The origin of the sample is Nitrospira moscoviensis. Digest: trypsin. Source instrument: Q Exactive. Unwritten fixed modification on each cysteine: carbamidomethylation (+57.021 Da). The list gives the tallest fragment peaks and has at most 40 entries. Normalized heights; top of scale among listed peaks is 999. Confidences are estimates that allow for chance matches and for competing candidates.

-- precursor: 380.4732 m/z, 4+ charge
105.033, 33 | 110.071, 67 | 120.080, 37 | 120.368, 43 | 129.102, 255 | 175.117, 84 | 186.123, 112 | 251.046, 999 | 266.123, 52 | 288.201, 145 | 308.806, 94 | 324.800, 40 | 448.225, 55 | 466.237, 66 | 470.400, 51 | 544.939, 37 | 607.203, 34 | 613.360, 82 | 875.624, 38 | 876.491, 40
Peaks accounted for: 175.117 y1, 288.201 y2, 613.360 y5, 266.123 b2, 466.237 b4, 448.225 b4-18, 110.071 imm(H)
Peptide candidates:
#1 HQISIAAGKPLDIR | 90%
Modifications: none
Formula: C67H115N21O19
Cleavages seen: 5 of 13
Taxon: Nitrospira moscoviensis